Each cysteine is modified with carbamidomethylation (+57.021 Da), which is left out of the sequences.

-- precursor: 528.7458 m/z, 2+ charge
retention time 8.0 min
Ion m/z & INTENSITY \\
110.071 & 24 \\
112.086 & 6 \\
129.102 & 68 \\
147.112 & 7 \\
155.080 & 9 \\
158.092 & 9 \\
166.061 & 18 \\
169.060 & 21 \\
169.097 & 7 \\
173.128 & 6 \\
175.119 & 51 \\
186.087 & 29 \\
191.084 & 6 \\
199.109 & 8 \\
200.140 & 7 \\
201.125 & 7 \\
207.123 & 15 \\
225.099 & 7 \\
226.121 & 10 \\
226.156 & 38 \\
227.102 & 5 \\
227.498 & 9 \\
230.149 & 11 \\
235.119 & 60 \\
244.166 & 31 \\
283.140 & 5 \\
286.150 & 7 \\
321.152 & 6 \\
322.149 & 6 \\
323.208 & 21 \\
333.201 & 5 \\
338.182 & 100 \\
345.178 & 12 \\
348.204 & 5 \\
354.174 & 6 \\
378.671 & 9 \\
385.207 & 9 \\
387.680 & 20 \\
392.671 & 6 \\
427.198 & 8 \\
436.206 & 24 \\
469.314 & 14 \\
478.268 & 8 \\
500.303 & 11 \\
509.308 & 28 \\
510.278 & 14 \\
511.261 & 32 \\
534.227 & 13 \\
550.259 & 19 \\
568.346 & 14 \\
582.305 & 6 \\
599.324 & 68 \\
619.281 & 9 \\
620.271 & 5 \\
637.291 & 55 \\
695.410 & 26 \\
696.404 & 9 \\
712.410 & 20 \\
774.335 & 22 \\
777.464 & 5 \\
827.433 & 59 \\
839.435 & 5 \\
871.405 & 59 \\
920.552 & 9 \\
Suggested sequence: GQPHSPDYR (0.99)
Modified residues: none
Formula: C45H65N15O15
Mass error: -1.3 ppm
Matched intensity: 39%
Backbone bonds with an ion: 6 of 8
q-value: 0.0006
Neutral mass: 1055.477 Da
Assigned peaks: immonium H at 110.07, immonium R-NH3 at 112.09, a2 at 158.09, b2-NH3 at 169.06, y1 at 175.12, b2 at 186.09, b3 at 283.14, y2-NH3 at 321.15, int PHS at 322.15, y2 at 338.18, y6-H2O²⁺ at 378.67, y6²⁺ at 387.68, y7-H2O²⁺ at 427.20, y7²⁺ at 436.21, int PHSPD at 534.23, y4 at 550.26, y5-H2O at 619.28, y5-NH3 at 620.27, y5 at 637.29, y7 at 871.41

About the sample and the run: The sample comes from Bos taurus. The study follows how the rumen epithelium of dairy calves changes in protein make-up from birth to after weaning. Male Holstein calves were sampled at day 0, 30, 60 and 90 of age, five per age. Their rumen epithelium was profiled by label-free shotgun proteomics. The sample: strain: Holstein; material: rumen epithelium. The proteins were cleaved with trypsin. Instrument = Q Exactive HF; fragmentation = HCD.